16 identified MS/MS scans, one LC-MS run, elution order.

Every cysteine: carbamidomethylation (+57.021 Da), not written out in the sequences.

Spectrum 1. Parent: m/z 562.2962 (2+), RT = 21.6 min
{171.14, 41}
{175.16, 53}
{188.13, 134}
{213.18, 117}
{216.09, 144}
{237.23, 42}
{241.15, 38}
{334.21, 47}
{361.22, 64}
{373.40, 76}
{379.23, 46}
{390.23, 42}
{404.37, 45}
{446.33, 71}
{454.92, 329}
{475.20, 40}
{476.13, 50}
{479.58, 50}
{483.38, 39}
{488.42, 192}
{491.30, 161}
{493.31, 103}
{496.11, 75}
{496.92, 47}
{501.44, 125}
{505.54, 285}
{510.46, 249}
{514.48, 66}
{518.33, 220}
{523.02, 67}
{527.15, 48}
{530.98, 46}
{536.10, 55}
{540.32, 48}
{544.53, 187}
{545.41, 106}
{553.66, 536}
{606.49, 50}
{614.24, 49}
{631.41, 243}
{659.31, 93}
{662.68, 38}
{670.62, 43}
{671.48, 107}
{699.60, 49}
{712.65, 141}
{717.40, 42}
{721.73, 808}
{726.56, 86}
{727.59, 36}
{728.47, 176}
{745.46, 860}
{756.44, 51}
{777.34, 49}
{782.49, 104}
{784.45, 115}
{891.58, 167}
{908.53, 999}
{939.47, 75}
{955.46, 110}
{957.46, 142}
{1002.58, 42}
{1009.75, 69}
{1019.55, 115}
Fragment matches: 175.16 is y1; 404.37 is y3; 518.33 is y4; 631.41 is y5; 745.46 is y6; 373.40 is y6++; 908.53 is y7; 454.92 is y7++; 505.54 is y8++; 216.09 is b2; 379.23 is b3; 493.31 is b4; 728.47 is y6-NH3; 891.58 is y7-NH3; 361.22 is b3-H2O; 475.20 is b4-H2O; 476.13 is b4-NH3; 188.13 is a2; 553.66 is p-H2O++
Top candidate: NTYNLNTKR, very strong
Backbone bonds with an ion: 7 of 8

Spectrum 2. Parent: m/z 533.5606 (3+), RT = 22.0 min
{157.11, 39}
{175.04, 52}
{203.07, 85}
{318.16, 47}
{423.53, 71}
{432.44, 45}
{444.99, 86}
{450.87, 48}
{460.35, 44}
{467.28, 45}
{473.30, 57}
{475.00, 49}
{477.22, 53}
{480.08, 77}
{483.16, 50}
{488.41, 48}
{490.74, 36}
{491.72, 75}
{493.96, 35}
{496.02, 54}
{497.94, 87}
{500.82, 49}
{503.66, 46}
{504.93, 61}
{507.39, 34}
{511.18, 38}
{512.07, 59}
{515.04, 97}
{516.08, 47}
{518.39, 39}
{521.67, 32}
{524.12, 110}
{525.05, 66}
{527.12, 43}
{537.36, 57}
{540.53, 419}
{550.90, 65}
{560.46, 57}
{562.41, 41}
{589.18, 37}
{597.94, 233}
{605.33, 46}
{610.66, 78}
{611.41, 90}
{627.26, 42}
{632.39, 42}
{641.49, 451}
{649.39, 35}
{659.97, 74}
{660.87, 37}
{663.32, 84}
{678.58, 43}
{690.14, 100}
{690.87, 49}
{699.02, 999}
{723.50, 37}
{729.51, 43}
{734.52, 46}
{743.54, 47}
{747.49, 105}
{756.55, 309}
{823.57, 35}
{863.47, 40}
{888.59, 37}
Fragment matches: 537.36 is y4; 723.50 is y6; 540.53 is y9++; 597.94 is y10++; 641.49 is y11++; 699.02 is y12++; 756.55 is y13++; 203.07 is b2; 318.16 is b3; 690.14 is y12-H2O++; 747.49 is b7 or y13-H2O++
Top candidate: SDDSDAREGEQSFR, very strong
Backbone bonds with an ion: 7 of 13

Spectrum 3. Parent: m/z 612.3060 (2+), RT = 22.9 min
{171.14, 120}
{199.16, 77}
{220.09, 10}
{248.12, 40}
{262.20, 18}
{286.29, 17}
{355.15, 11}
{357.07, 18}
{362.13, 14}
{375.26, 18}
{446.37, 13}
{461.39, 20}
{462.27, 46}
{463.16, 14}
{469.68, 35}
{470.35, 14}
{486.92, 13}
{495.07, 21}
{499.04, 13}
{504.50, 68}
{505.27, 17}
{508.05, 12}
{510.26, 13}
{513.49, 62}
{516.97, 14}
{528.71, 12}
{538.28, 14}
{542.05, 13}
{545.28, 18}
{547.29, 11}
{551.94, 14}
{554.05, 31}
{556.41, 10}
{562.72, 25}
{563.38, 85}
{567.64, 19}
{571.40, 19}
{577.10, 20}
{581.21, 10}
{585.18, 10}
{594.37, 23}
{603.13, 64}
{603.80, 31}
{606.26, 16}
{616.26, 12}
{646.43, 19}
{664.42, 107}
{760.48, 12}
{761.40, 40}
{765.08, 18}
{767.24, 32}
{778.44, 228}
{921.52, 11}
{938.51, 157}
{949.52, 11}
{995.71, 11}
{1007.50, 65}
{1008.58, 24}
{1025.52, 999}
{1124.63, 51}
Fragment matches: 462.27 is y4; 563.38 is y5; 664.42 is y6; 778.44 is y7; 938.51 is y8; 469.68 is y8++; 1025.52 is y9; 513.49 is y9++; 1124.63 is y10; 199.16 is b2; 761.40 is y7-NH3; 1007.50 is y9-H2O; 171.14 is a2; 463.16 is y4 13C
Top candidate: VVSCNTTSLSR, very strong
Backbone bonds with an ion: 7 of 10

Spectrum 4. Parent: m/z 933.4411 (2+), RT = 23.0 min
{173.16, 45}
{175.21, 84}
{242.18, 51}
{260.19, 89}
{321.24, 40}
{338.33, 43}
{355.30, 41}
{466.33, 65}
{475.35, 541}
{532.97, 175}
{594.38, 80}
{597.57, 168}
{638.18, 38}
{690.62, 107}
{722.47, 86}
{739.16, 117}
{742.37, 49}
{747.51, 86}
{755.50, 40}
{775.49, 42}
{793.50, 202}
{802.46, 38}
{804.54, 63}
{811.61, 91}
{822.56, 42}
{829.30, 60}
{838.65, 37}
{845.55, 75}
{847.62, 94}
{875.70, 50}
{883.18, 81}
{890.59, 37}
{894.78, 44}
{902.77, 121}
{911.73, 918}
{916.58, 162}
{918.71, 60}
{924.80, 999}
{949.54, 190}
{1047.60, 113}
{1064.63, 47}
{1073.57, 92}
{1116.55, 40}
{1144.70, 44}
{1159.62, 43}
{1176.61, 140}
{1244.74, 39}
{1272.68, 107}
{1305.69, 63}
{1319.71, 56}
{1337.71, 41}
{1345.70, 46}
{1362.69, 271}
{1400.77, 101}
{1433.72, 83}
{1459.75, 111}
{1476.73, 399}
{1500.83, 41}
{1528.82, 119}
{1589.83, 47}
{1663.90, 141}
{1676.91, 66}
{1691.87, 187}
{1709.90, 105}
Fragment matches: 175.21 is y1; 338.33 is y2; 466.33 is y3; 594.38 is y4; 722.47 is y5; 793.50 is y6; 949.54 is y7; 1064.63 is y8; 532.97 is y8++; 597.57 is y9++; 690.62 is y11++; 747.51 is y12++; 847.62 is y14++; 883.18 is y15++; 173.16 is b2; 260.19 is b3; 802.46 is b8; 1073.57 is b10; 1144.70 is b11; 1272.68 is b12; 1400.77 is b13; 1528.82 is b14; 1691.87 is b15; 321.24 is y2-NH3; 775.49 is y6-H2O; 1047.60 is y8-NH3; 1176.61 is y9-NH3; 1305.69 is y10-NH3; 1362.69 is y11-NH3; 1476.73 is y12-NH3; 1589.83 is y13-NH3; 1676.91 is y14-NH3; 838.65 is y14-H2O++; 242.18 is b3-H2O; 355.30 is b4-H2O; 1116.55 is a11; 1244.74 is a12; 1500.83 is a14; 1663.90 is a15; 924.80 is p-H2O++
Top candidate: TASINGEEDRAQQQYR, very strong
Backbone bonds with an ion: 14 of 15

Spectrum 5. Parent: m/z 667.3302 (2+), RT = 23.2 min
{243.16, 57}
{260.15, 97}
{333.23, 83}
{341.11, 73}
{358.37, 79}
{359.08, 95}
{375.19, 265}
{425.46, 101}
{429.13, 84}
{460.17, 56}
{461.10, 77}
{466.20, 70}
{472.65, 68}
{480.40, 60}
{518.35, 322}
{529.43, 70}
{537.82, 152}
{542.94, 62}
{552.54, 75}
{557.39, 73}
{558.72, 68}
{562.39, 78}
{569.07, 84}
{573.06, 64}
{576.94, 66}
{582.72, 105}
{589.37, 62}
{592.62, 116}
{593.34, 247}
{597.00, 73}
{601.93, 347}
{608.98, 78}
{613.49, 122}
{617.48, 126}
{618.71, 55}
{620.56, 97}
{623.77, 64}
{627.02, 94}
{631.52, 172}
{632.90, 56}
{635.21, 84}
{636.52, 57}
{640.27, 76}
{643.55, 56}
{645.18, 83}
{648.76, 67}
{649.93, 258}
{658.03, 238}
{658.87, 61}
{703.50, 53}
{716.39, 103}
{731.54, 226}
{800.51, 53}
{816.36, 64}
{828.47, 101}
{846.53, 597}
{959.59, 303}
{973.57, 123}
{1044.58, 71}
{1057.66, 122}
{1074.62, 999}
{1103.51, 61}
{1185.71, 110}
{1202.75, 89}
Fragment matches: 333.23 is y3; 518.35 is y5; 617.48 is y6; 731.54 is y7; 846.53 is y8; 959.59 is y9; 480.40 is y9++; 1074.62 is y10; 537.82 is y10++; 1202.75 is y11; 601.93 is y11++; 260.15 is b2; 375.19 is b3; 816.36 is b7; 828.47 is y8-H2O; 1057.66 is y10-NH3; 1185.71 is y11-NH3; 243.16 is b2-NH3; 973.57 is a9
Top candidate: MQDIDNVGKTGR, very strong
Backbone bonds with an ion: 8 of 11

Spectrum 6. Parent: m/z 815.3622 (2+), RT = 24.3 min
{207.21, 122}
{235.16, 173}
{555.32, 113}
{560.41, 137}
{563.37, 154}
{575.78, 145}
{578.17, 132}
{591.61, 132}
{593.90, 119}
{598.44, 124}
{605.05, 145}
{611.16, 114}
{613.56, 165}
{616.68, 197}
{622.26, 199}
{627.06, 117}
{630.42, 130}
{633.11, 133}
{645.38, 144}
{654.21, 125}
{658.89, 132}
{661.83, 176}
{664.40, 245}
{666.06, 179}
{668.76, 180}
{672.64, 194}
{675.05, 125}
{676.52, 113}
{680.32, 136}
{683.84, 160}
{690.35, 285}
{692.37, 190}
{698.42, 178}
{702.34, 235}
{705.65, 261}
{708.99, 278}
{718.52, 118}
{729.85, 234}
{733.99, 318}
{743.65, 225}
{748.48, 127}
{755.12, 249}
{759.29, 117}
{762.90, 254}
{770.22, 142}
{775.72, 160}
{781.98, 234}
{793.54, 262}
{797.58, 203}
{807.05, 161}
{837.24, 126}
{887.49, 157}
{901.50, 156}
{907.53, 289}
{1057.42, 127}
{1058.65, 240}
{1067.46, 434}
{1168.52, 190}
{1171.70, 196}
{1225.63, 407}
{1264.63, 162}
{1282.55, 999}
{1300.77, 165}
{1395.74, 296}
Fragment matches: 664.40 is y6; 793.54 is y7; 907.53 is y8; 1067.46 is y9; 1168.52 is y10; 1225.63 is y11; 613.56 is y11++; 1282.55 is y12; 1395.74 is y13; 698.42 is y13++; 235.16 is b2; 1264.63 is y12-H2O; 207.21 is a2; 563.37 is y5 or b6
Top candidate: AYLGGTCNETETSAR, very strong
Backbone bonds with an ion: 8 of 14

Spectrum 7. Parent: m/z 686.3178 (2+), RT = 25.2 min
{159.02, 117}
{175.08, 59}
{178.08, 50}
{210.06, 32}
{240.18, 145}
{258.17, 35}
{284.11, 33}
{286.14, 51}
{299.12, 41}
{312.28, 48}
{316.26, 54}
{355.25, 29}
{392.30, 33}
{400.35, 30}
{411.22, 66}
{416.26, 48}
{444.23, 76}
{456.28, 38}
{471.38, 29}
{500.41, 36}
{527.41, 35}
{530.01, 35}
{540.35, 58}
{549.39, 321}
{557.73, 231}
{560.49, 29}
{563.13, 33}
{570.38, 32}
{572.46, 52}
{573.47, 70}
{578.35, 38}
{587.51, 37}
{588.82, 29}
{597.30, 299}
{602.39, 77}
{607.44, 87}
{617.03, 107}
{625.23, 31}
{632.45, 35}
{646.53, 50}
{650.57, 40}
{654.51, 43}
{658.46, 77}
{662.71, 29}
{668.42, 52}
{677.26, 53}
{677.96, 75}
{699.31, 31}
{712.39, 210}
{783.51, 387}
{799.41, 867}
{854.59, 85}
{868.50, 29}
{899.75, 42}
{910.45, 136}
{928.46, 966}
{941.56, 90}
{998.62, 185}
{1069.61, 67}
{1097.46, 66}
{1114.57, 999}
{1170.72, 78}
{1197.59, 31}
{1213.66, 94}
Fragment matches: 175.08 is y1; 312.28 is y2; 411.22 is y3; 540.35 is y4; 597.30 is y5; 712.39 is y6; 799.41 is y7; 400.35 is y7++; 928.46 is y8; 1114.57 is y9; 557.73 is y9++; 1213.66 is y10; 607.44 is y10++; 258.17 is b3; 444.23 is b4; 1197.59 is b11; 910.45 is y8-H2O; 1097.46 is y9-NH3; 240.18 is b3-H2O; 416.26 is a4
Top candidate: GTVWESDGEVHR, very strong
Backbone bonds with an ion: 10 of 11

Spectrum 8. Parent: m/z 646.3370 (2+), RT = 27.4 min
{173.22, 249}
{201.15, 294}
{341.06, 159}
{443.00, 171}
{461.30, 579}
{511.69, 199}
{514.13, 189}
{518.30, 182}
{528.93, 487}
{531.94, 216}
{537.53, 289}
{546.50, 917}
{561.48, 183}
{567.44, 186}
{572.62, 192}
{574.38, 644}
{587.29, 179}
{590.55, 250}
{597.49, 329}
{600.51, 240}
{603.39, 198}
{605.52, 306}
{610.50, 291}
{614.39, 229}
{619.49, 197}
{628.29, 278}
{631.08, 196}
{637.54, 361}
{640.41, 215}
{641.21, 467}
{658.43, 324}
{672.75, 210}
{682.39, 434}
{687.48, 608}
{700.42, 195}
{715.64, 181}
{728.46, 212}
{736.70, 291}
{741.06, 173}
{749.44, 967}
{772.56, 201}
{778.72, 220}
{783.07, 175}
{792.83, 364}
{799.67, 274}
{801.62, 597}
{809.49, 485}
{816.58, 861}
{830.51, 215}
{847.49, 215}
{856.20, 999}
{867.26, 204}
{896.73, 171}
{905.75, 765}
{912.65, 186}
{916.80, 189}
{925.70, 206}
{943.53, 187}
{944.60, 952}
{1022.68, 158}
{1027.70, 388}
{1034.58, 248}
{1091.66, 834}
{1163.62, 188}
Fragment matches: 461.30 is y4; 574.38 is y5; 687.48 is y6; 816.58 is y7; 944.60 is y8; 1091.66 is y9; 546.50 is y9++; 201.15 is b2; 587.29 is b5-H2O; 700.42 is b6-H2O; 173.22 is a2; 637.54 is p-H2O++
Top candidate: TVM(ox)QELITQGR, very strong
Backbone bonds with an ion: 6 of 10

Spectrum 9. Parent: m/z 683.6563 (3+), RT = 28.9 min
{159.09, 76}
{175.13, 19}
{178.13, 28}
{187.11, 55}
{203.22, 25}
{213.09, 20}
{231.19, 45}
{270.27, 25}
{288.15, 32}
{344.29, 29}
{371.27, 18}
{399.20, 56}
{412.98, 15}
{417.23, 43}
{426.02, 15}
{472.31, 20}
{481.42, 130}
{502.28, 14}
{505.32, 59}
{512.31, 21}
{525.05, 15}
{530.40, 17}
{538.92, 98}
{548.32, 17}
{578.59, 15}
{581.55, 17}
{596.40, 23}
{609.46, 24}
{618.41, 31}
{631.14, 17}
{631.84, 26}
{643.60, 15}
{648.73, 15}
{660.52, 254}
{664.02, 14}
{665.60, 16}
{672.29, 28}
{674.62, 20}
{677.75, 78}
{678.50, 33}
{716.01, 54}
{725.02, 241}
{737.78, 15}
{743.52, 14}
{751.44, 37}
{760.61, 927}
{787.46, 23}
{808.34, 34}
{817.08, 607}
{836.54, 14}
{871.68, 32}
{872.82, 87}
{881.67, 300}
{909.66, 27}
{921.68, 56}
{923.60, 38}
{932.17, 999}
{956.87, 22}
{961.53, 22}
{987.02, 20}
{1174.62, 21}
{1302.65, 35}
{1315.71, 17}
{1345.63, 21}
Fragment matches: 175.13 is y1; 548.32 is y4; 961.53 is y7; 481.42 is y7++; 538.92 is y8++; 596.40 is y9++; 631.84 is y10++; 660.52 is y11++; 725.02 is y12++; 760.61 is y13++; 881.67 is y15++; 932.17 is y16++; 187.11 is b2; 288.15 is b3; 787.46 is b8; 1174.62 is y9-NH3; 1302.65 is y11-NH3; 716.01 is y12-H2O++; 512.31 is b5-H2O; 159.09 is a2; 817.08 is y14++ or b15++
Top candidate: SVTEIAEGADDQREMLER, very strong
Backbone bonds with an ion: 11 of 17

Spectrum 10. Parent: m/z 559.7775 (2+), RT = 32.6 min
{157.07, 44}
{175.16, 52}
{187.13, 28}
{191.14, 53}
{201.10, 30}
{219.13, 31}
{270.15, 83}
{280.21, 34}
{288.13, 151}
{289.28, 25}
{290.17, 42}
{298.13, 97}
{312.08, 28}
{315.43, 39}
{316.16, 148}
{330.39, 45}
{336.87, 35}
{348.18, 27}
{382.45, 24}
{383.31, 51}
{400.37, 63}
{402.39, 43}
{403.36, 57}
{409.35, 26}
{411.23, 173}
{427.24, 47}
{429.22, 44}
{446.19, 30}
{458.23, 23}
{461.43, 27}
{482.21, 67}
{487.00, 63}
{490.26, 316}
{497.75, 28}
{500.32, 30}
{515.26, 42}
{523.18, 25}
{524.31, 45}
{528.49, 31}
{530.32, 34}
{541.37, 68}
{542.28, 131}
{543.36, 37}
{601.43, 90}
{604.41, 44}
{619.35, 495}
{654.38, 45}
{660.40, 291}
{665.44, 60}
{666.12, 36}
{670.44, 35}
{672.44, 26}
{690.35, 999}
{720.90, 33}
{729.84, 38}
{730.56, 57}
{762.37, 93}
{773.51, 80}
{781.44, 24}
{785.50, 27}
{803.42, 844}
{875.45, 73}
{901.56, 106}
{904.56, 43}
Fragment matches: 175.16 is y1; 290.17 is y2; 403.36 is y3; 490.26 is y4; 619.35 is y5; 690.35 is y6; 803.42 is y7; 316.16 is b2; 429.22 is b3; 500.32 is b4; 672.44 is y6-H2O; 785.50 is y7-H2O; 298.13 is b2-H2O; 411.23 is b3-H2O; 482.21 is b4-H2O; 288.13 is a2; 601.43 is a5 or y5-H2O
Top candidate: EWLAESLDR, very strong
Backbone bonds with an ion: 7 of 8

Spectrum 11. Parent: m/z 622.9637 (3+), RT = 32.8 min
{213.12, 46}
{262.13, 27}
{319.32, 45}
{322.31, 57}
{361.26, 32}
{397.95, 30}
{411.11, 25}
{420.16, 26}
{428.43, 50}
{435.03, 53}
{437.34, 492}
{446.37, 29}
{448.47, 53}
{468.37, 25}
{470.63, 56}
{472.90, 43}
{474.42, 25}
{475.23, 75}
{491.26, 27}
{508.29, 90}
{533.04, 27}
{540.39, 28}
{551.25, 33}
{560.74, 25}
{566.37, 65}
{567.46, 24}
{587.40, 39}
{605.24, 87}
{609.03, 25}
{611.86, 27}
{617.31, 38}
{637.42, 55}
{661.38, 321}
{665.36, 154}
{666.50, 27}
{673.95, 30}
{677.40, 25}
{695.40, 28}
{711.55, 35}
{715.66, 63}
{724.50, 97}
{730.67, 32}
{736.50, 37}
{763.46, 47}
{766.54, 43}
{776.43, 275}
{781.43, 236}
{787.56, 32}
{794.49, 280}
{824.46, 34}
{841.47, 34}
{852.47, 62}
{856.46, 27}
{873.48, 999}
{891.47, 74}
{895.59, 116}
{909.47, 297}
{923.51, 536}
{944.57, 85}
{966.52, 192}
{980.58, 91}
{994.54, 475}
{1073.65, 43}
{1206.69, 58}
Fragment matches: 262.13 is y2; 361.26 is y3; 661.38 is y5; 776.43 is y6; 873.48 is y7; 437.34 is y7++; 944.57 is y8; 472.90 is y8++; 566.37 is b4; 665.36 is b5; 794.49 is b6; 923.51 is b7; 994.54 is b8; 1206.69 is b10; 856.46 is y7-NH3; 637.42 is a5; 966.52 is a8; 567.46 is b4 13C; 666.50 is b5 13C
Top candidate: FRDFVEEAPDWNVSR, very strong
Backbone bonds with an ion: 9 of 14

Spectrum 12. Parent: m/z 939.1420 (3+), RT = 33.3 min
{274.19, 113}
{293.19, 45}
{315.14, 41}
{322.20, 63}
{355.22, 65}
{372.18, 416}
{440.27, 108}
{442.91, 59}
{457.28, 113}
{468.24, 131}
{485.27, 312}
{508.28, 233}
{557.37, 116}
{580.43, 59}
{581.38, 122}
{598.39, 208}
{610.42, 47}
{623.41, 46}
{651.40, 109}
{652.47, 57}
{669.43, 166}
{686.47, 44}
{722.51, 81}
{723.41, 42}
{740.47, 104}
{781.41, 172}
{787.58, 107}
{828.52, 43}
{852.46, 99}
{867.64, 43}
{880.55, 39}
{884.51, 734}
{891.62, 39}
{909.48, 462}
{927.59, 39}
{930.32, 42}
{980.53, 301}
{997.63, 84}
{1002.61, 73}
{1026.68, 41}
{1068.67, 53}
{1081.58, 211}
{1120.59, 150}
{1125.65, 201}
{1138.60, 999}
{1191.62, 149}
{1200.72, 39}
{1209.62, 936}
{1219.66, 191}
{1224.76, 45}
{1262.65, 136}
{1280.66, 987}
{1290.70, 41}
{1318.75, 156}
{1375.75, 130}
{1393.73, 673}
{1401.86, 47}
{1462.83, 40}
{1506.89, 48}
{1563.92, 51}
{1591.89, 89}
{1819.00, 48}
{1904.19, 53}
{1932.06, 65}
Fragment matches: 274.19 is y2; 557.37 is y5; 686.47 is y6; 884.51 is y8; 442.91 is y8++; 997.63 is y9; 1068.67 is y10; 1125.65 is y11; 1224.76 is y12; 293.19 is b2; 1120.59 is b9; 1219.66 is b10; 610.42 is b10++; 1318.75 is b11; 1375.75 is b12; 1462.83 is b13; 1591.89 is b14; 1819.00 is b17; 909.48 is b17++; 1932.06 is b18; 372.18 is y3-NH3; 980.53 is y9-NH3; 740.47 is y15-H2O++; 1191.62 is a10; 1290.70 is a11; 787.58 is y7 or b14-H2O++; 1262.65 is b24-H2O++ or y24++
Top candidate: YEVTEDNRLVVGSEVGALPTEPADVR, very strong
Backbone bonds with an ion: 14 of 25

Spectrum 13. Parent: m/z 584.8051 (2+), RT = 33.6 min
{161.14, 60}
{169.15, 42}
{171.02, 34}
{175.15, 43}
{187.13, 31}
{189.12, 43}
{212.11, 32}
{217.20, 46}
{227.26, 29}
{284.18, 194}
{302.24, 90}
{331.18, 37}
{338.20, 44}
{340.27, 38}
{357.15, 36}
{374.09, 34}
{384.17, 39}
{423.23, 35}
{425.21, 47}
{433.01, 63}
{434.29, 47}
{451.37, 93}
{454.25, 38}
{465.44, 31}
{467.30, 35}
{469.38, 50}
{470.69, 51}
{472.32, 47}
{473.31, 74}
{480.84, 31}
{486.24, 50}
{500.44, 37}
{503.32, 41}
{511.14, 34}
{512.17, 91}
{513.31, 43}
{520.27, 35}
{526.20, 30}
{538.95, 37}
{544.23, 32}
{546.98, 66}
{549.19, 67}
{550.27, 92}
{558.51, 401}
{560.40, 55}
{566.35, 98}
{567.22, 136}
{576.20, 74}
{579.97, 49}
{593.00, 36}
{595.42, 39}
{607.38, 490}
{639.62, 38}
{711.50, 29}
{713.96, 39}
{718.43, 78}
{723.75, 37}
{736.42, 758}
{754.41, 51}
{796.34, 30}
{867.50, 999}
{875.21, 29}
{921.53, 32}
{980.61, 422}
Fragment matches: 175.15 is y1; 338.20 is y2; 451.37 is y3; 550.27 is y4; 607.38 is y5; 736.42 is y6; 867.50 is y7; 980.61 is y8; 189.12 is b2; 302.24 is b3; 284.18 is b3-H2O; 544.23 is b5-H2O; 161.14 is a2
Top candidate: STLMEGVLYR, very strong
Backbone bonds with an ion: 8 of 9

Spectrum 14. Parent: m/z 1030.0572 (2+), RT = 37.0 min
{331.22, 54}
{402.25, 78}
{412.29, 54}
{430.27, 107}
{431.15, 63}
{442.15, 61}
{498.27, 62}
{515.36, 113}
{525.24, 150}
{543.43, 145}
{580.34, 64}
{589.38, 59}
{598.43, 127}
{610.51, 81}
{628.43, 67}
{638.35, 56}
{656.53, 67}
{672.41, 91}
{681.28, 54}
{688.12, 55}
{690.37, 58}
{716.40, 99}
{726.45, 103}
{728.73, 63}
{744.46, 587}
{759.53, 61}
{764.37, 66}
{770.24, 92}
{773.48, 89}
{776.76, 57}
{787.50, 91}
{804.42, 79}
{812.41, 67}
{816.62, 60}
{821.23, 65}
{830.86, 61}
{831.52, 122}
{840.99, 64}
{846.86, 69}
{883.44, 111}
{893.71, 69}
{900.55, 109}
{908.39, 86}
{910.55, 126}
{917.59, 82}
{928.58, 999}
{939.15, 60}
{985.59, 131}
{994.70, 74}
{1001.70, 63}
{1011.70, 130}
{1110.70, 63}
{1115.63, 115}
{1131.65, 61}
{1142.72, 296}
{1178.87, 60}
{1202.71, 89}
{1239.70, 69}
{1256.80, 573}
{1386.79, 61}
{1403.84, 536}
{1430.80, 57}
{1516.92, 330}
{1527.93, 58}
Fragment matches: 331.22 is y3; 744.46 is y8; 831.52 is y9; 928.58 is y10; 1142.72 is y12; 1256.80 is y13; 1403.84 is y14; 1516.92 is y15; 543.43 is b6; 656.53 is b7; 917.59 is b9; 1131.65 is b11; 726.45 is y8-H2O; 910.55 is y10-H2O; 1011.70 is y11-H2O; 1239.70 is y13-NH3; 1386.79 is y14-NH3; 525.24 is b6-H2O; 638.35 is b7-H2O; 900.55 is b9-NH3; 628.43 is a7; 515.36 is a6 or y11++
Top candidate: ITGDGVLFNITPSPGASTALK, strong
Backbone bonds with an ion: 8 of 20

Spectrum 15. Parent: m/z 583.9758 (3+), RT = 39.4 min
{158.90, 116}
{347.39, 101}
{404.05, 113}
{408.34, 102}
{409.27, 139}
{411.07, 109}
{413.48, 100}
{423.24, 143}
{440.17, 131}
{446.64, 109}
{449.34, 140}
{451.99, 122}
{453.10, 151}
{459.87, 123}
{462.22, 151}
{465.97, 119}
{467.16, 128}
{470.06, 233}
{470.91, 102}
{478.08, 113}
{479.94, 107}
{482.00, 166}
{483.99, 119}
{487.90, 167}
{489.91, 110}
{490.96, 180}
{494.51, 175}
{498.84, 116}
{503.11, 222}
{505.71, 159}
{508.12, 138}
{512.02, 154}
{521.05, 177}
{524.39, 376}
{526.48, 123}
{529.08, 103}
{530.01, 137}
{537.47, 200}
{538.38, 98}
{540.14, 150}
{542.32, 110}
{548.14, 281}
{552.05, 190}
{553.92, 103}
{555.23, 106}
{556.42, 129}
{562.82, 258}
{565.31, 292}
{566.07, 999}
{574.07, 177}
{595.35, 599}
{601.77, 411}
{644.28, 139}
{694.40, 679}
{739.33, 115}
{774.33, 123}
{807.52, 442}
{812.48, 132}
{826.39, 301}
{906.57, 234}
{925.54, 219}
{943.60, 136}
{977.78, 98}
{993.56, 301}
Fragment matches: 409.27 is y3; 524.39 is y4; 595.35 is y5; 694.40 is y6; 807.52 is y7; 906.57 is y8; 993.56 is y9; 553.92 is y10++; 644.28 is b8; 943.60 is b11; 529.08 is b12++; 925.54 is b11-H2O
Top candidate: SAGGTAQALSVLVADYAR, very strong
Backbone bonds with an ion: 8 of 17

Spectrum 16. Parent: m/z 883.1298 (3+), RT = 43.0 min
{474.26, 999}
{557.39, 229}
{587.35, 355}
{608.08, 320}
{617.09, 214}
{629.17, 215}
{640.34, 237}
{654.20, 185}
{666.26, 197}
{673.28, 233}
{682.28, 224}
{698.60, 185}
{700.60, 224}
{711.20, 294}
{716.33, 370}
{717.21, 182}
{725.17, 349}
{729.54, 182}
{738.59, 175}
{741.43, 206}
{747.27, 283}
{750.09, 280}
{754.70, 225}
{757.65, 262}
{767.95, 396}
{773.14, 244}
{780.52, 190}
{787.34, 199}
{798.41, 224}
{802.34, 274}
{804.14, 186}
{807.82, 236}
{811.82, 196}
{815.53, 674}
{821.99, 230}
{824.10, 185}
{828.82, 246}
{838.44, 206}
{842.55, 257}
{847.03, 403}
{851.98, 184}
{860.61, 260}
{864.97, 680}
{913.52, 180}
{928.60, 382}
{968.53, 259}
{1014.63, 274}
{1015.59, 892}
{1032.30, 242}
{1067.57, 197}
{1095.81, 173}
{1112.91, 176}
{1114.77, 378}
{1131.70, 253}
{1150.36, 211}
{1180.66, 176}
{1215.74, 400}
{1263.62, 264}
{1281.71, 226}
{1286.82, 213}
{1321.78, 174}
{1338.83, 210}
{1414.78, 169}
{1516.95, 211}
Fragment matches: 474.26 is y4; 587.35 is y5; 716.33 is y6; 815.53 is y7; 928.60 is y8; 1015.59 is y9; 1114.77 is y10; 1215.74 is y11; 1286.82 is y12; 1516.95 is y14; 747.27 is b8; 1131.70 is b12; 617.09 is b13++; 750.09 is y14-H2O++; 842.55 is b9-H2O; 913.52 is b10-H2O; 1014.63 is b11-H2O; 608.08 is b13-H2O++; 1414.78 is b15-H2O; 860.61 is b18++ or b9; 717.21 is y6 13C
Top candidate: LMAGSEGTLATVTEATVSLVEIPETK, very strong
Backbone bonds with an ion: 12 of 25

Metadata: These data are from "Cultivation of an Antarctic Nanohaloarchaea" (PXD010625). Recorded for this sample: run type: fraction series; organism: Candidatus Nanohaloarchaeum antarcticus with Halorubrum lacusprofundi (enrichment co-culture); material: cells (whole cell protein extract); extract: SDS-PAGE gel slice, in-gel trypsin digest; fraction: gel slice 175-315 kDa. enzyme=trypsin. Instrument used: Orbitrap Fusion Lumos. Fragment tolerance: 0.5 m/z.